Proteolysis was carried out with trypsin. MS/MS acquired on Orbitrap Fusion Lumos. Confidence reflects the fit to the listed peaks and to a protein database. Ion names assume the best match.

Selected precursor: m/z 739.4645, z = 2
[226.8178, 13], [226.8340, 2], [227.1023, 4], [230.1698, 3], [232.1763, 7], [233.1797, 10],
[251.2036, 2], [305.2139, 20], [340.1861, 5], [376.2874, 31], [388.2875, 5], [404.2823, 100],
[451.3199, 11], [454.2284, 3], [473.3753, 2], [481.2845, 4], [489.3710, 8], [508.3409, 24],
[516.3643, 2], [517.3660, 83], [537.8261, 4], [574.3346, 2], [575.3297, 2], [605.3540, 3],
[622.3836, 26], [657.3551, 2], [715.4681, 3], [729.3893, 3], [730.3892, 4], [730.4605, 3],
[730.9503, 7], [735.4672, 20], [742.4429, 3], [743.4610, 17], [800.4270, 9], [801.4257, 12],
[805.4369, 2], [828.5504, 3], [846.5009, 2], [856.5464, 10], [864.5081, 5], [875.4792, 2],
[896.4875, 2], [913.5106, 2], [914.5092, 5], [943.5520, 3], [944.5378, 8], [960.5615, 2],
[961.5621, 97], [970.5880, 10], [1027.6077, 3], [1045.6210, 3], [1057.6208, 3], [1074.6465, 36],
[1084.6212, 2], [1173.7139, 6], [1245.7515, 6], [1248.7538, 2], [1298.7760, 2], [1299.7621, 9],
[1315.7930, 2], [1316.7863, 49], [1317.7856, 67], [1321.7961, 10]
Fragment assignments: 451.3199 y1 +K(+304.21), 508.3409 y2 +G, 622.3836 y3 +N, 735.4672 y4 +L, 864.5081 y5 +E, 961.5621 y6 +P, 481.2845 y6++, 1074.6465 y7 +L, 537.8261 y7++, 404.2823 b1 +(+304.21)-V, 517.3660 b2 +L, 743.4610 b4 +PE, 856.5464 b5 +L, 970.5880 b6 +N, 1027.6077 b7 +G, 605.3540 y3-NH3, 846.5009 y5-H2O, 943.5520 y6-H2O, 944.5378 y6-NH3, 1057.6208 y7-NH3, 376.2874 a1, 489.3710 a2, 715.4681 a4, 828.5504 a5, 730.4605 parent-H2O++, 730.9503 parent-NH3++, 227.1023 int(PE), 340.1861 int(LPE), 454.2284 int(PELN), 305.2139 tag ion
Top hit: (+304.21)-VLPELNGK(+304.21)
Certainty: almost certain, 98%
Chemical formula: C55[13C]14H118N12[15N]4O18
Monoisotopic mass: 1476.9161 Da
Cleavages seen: 7 of 7
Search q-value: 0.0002
Observed mass: 1476.914 Da
Stretches of unproven order: none